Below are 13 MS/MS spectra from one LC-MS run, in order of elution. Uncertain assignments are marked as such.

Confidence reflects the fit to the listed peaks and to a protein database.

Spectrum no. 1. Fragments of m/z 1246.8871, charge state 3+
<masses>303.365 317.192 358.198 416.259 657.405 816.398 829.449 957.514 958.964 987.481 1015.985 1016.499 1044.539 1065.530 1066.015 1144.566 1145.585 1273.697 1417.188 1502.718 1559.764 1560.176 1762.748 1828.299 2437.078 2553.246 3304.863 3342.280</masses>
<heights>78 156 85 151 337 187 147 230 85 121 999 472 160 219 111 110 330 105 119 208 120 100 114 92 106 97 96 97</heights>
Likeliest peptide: NVEDYDGNNSNNNSAVGGGDIENDKTSGAGDGAIVAAR selected as M+1
Match probability: 30%
Close rivals: N[+0.9840]VEDYDGNNSNNNSAVGGGDIENDKTSGAGDGAIVAAR (prob. 25%); NVEDYDGNNSNNN[+0.9840]SAVGGGDIENDKTSGAGDGAIVAAR (prob. 10%); NVEDYDGNNSN[+0.9840]NNSAVGGGDIENDKTSGAGDGAIVAAR (prob. 5%)
Either deamidation, or the instrument picked a heavier isotope.
Observed mass: 3737.639 Da (M+1 peak)
Ions assigned (first sequence): 317.192 y3+, 416.259 y4+, 657.405 y7+, 816.398 y17++, 829.449 y9+, 957.514 y11+, 958.964 y20++, 987.481 y21++, 1015.985 y22++, 1044.539 y12+, 1065.530 y23++, 1144.566 y25++, 1145.585 y13+, 1273.697 y14+, 1762.748 y36++

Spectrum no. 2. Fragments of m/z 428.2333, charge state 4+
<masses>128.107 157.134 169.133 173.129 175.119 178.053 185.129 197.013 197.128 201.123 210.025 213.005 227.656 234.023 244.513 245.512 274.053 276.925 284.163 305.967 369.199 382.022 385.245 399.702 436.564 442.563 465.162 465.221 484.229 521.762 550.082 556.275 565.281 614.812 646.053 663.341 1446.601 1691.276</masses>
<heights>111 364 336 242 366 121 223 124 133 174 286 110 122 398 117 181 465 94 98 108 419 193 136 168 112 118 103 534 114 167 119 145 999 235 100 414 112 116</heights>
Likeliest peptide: ALVTPVSLMSARN[+0.9840]GHR
Match probability: 98%
Calculated monoisotopic mass: 1708.9043 Da
Explained intensity: 64%
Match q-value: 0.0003
Observed mass: 1708.904 Da
Order taken from the database: A1-L2, V3-T4, S10-R12, G14-H15
Ions assigned: 157.134 a2+, 169.133 internal-PV-CO, 173.129 internal-VT-CO, 175.119 y1+, 185.129 b2+, 197.128 internal-PV, 201.123 internal-VT, 284.163 internal-PVS, 369.199 y3+, 385.245 b4+, 399.702 y7++, 442.563 y12+++, 465.221 y8++, 484.229 y4+, 521.762 y9++, 556.275 y10-H2O++, 565.281 y10++, 614.812 y11++, 663.341 y12++

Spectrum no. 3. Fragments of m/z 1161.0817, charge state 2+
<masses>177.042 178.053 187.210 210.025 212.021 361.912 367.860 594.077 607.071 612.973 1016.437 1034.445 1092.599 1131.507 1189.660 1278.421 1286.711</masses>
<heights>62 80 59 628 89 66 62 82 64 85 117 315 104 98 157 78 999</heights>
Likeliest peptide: KC[+57.0215]EETGESLPPPPPVSELTPR selected as M+1
Match probability: 60%
Observed mass: 2320.149 Da (M+1 peak)
Ions assigned: 1016.437 b9-H2O+, 1034.445 b9+, 1092.599 y10+, 1131.507 b10+, 1189.660 y11+, 1286.711 y12+

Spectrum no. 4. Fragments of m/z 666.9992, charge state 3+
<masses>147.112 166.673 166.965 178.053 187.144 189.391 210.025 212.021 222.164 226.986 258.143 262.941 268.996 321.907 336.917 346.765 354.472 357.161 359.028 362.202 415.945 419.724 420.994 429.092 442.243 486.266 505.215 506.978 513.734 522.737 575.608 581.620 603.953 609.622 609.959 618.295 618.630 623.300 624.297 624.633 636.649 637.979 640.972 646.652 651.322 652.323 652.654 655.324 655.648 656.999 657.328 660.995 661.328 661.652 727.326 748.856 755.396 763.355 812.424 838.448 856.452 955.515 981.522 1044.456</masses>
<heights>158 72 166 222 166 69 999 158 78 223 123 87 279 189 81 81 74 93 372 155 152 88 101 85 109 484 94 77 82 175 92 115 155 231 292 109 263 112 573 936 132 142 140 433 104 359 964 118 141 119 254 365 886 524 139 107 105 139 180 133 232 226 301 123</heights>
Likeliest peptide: TLRDPTATVPSFEAISQK and a calcium ion in place of two protons (+37.947 Da), position not fixed by the fragments
Match probability: 40%
Observed mass: 1997.976 Da
Ions assigned: 147.112 y1+, 187.144 a2+, 258.143 y2-NH3+, 357.161 y6++, 362.202 y3+, 419.724 b8-H2O++, 486.266 b4+, 513.734 y9-H2O++, 522.737 y9++, 660.995 prec-H2O+++, 661.328 prec-NH3+++, 727.326 b13++, 748.856 y14-NH3++, 755.396 b7+, 838.448 b8-H2O+, 856.452 b8+, 955.515 b9+, 1044.456 y9+

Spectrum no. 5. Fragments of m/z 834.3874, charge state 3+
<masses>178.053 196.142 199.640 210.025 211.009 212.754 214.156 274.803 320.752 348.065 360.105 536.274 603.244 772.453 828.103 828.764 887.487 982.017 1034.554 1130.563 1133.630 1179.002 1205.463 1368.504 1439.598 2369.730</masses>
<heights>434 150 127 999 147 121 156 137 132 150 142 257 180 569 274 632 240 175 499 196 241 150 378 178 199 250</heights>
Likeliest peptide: GGREGTNSSEDDYVFDPTLSVQK
Match probability: 60%
Observed mass: 2500.140 Da
Ions assigned: 360.105 internal-EDD, 603.244 b12++, 772.453 y7+, 887.487 y8+, 1034.554 y9+, 1133.630 y10+, 1205.463 b12+, 1368.504 b13+

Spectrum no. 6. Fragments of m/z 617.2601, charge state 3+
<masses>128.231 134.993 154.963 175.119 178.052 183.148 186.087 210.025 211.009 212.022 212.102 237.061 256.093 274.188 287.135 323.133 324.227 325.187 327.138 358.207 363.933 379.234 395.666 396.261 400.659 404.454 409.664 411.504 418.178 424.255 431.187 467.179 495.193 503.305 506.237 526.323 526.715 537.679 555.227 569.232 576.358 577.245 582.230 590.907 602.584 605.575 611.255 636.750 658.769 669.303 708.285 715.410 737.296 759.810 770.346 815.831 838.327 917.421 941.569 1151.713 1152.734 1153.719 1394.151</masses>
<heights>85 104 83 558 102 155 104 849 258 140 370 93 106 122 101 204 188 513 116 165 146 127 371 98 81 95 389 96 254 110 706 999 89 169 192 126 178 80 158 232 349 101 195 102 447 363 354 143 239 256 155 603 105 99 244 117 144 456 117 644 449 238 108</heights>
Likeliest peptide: GQFNPVHDFTYAMER plus a calcium ion in place of two protons (+37.947 Da), site not determined
Match probability: 90%
Source protein: Mitochondrial SSU ribosomal protein (ECC02_002768, A0A7J6YC73)
Species: Trypanosoma cruzi
Observed mass: 1848.758 Da
Ions assigned: 175.119 y1+, 186.087 b2+, 287.135 y2-NH3+, 418.178 y3-NH3+, 467.179 b8++, 495.193 internal-YAME, 506.237 y4+, 582.230 b10-H2O++, 611.255 prec-H2O+++, 669.303 y5+, 708.285 b12++, 770.346 y6+, 838.327 b14++, 917.421 y7+

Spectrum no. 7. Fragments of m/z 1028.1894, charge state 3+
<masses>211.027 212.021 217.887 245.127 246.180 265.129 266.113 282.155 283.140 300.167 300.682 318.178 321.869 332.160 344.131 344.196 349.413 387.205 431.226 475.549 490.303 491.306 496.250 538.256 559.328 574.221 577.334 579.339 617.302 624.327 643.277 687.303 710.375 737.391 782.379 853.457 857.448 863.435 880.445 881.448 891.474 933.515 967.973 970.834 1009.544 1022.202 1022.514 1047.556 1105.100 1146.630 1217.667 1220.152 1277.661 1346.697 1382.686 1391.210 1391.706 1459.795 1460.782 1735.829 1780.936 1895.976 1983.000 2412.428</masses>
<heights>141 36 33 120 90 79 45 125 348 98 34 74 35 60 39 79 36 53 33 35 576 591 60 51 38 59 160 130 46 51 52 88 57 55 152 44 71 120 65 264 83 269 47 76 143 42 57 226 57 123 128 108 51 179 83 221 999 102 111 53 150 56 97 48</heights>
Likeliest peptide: NGKPMDTELLSN[+0.9840]PSHLEAVNPVLQGYTR selected as M+1
Match probability: 55%
Close rivals: NGKPMDTELLSNPSHLEAVNPVLQGYTR selected as M+2 (prob. 35%)
Either deamidation, or the instrument picked a heavier isotope.
Observed mass: 3081.546 Da (M+1 peak)
Ions assigned (first sequence): 282.155 b3-H2O+, 283.140 b3-NH3+, 300.167 b3+, 344.131 internal-PMD, 496.250 y4+, 574.221 internal-PMDTE, 643.277 b6+, 687.303 internal-PMDTEL, 737.391 y6+, 933.515 y8+, 970.834 y26+++, 1047.556 y9+, 1105.100 y20++, 1146.630 y10+, 1217.667 y11+, 1220.152 y22++, 1277.661 y23++, 1346.697 y12+, 1382.686 y25-H2O++, 1391.706 y25++, 1459.795 y13+, 1735.829 b16+, 1780.936 y16+, 1895.976 y17+, 1983.000 y18+

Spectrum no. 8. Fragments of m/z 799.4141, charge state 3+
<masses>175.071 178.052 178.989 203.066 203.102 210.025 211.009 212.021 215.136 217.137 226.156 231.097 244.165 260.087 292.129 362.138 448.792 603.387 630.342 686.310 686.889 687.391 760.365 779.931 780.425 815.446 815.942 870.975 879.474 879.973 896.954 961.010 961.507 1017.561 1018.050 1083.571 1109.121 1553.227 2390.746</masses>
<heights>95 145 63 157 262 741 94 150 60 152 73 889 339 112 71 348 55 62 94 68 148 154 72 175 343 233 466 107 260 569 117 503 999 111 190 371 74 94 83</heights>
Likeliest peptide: TEMLYQAWLGGLDRPYTRPK selected as M+1
Match probability: 85%
Calculated monoisotopic mass: 2394.2154 Da
Explained intensity: 63%
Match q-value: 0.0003
Observed mass: 2395.220 Da (M+1 peak)
Order taken from the database: T1-E2, G10-R18, P19-K20
Ions assigned: 203.102 a2+, 226.156 y2-H2O+, 231.097 b2+, 244.165 y2+, 362.138 b3+, 630.342 y11++, 686.889 y12++, 687.391 y12++ 13C, 779.931 y13++, 815.446 y14++, 815.942 y14++ 13C, 870.975 y15-NH3++, 879.474 y15++, 879.973 y15++ 13C, 961.010 y16++, 961.507 y16++ 13C, 1017.561 y17++

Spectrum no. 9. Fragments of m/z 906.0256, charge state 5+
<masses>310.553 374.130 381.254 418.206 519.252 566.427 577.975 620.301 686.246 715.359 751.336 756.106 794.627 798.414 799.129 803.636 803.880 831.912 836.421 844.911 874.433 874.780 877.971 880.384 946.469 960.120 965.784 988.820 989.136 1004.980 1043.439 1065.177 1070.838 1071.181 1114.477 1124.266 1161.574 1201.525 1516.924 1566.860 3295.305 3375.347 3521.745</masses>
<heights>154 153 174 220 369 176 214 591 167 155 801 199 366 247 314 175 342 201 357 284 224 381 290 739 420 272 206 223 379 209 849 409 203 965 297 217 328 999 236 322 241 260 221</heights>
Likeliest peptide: GYVFGQRELHQLLGRPHGFEANNTDGSN[+0.9840]DISAYEMTTDQR selected as M+1
Match probability: 20%
Close rivals: GYVFGQRELHQLLGRPHGFEANNTDGSNDISAYEMTTDQR selected as M+2 (prob. 20%); GYVFGQRELHQLLGRPHGFEAN[+0.9840]NTDGSNDISAYEMTTDQR selected as M+1 (prob. 20%); GYVFGQRELHQLLGRPHGFEANN[+0.9840]TDGSNDISAYEMTTDQR selected as M+1 (prob. 20%)
Either deamidation, or the instrument picked a heavier isotope.
Observed mass: 4525.092 Da (M+1 peak)
Ions assigned (first sequence): 418.206 y3+, 519.252 y4+, 620.301 y5+, 751.336 y6+, 798.414 b21+++, 836.421 b22+++, 874.433 b23+++, 877.971 b15++, 880.384 y7+, 946.469 b25+++, 1043.439 y8+, 1070.838 y29+++, 1071.181 b29+++, 1114.477 y9+, 1161.574 b32+++, 1201.525 y10+

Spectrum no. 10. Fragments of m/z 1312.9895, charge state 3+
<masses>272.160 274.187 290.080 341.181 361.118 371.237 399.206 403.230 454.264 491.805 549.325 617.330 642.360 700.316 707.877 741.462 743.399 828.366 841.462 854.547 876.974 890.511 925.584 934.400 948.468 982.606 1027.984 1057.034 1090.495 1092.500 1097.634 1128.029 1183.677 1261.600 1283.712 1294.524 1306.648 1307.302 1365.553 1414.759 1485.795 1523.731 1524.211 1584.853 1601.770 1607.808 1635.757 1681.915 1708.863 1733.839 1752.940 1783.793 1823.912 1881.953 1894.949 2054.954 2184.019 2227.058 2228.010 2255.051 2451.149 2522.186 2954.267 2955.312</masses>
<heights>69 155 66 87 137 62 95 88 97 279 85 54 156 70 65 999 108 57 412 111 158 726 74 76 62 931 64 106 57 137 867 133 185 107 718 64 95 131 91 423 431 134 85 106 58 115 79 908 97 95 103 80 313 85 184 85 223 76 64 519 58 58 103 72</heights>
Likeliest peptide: SLASLYVRPPVTC[+57.0215]YTDAC[+57.0215]EAPVAMWN[+0.9840]GAIPLKEVR selected as M+1
Match probability: 90%
Calculated monoisotopic mass: 3934.9420 Da
Explained intensity: 91%
Observed mass: 3935.947 Da (M+1 peak)
Order taken from the database: S1-A3, S4-V7, P9-V11, T12-Y14, P30-K32, V34-R35
Ions assigned: 272.160 b3+, 274.187 y2+, 290.080 internal-C[+57.0215]E, 341.181 b4-H2O+, 361.118 internal-AC[+57.0215]E, 371.237 y6++, 399.206 internal-PVAM, 403.230 y3+, 454.264 b5-H2O+, 491.805 y9++, 549.325 y10++, 617.330 b6-H2O+, 642.360 y11++, 700.316 internal-PVAMWN[+0.9840], 707.877 y12++, 741.462 y6+, 743.399 y13++, 841.462 y15++, 854.547 y7+, 876.974 y16++, 890.511 b8+, 925.584 y8+, 982.606 y9+, 1027.984 b18++, 1057.034 y19++, 1092.500 b19++, 1097.634 y10+, 1128.029 b20++, 1183.677 b11+, 1261.600 b23++, 1283.712 y11+, 1306.648 prec-H2O+++, 1414.759 y12+, 1485.795 y13+, 1523.731 y27++, 1584.853 y14+, 1601.770 y28++, 1607.808 b14+, 1681.915 y15+, 1708.863 b15+, 1752.940 y16+, 1823.912 b16+, 1881.953 y17+, 1894.949 b17+, 2054.954 b18+, 2184.019 b19+, 2227.058 a20+, 2255.051 b20+, 2451.149 b22+, 2522.186 b23+

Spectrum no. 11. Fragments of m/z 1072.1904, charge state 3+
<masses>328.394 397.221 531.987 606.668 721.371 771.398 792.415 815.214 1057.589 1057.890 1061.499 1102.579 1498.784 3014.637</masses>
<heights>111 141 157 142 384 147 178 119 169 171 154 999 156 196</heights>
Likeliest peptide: GTSAFAWQWWHTQQPWLPNVAPPNHTR selected as M+1
Match probability: 60%
Observed mass: 3213.549 Da (M+1 peak)
Ions assigned: 397.221 internal-PWL, 721.371 y6+, 792.415 y7+, 1102.579 y10+, 1498.784 y13+

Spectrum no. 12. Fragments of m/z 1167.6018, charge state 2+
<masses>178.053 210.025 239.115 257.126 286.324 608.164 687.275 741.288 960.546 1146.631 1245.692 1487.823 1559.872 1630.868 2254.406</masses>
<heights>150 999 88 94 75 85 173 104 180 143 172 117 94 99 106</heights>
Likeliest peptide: QQFGNEAAEIVWPYAVLLER selected as M+1
Match probability: 90%
Calculated monoisotopic mass: 2332.1852 Da
Explained intensity: 36%
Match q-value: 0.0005
Observed mass: 2333.189 Da (M+1 peak)
Order taken from the database: F3-A8, E9-I10, P13-R20
Ions assigned: 239.115 b2-H2O+, 257.126 b2+, 687.275 b6-NH3+, 960.546 y8+, 1146.631 y9+, 1245.692 y10+, 1487.823 y12+

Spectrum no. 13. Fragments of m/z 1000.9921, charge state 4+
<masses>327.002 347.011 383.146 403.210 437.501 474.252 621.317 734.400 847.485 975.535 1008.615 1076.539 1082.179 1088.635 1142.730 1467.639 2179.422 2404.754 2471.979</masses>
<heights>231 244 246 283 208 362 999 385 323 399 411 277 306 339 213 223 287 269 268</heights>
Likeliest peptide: IAKVDLPATVTATGGNPAGDDAGGMEDGDDVLQLLFAMPR selected as M+2
Match probability: 40%
Close rivals: IAKVDLPATVTATGGN[+0.9840]PAGDDAGGMEDGDDVLQLLFAMPR selected as M+1 (prob. 20%)
Either deamidation, or the instrument picked a heavier isotope.
Observed mass: 3999.939 Da (M+2 peak)
Ions assigned (first sequence): 403.210 y3+, 474.252 y4+, 621.317 y5+, 734.400 y6+, 847.485 y7+, 975.535 y8+, 1008.615 b10+, 1088.635 y9+

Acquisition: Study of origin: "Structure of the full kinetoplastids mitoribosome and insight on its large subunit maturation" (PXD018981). The study's record names Leishmania tarentolae and Trypanosoma cruzi cruzi. The digest was prepared with trypsin. MS instrument: Q Exactive.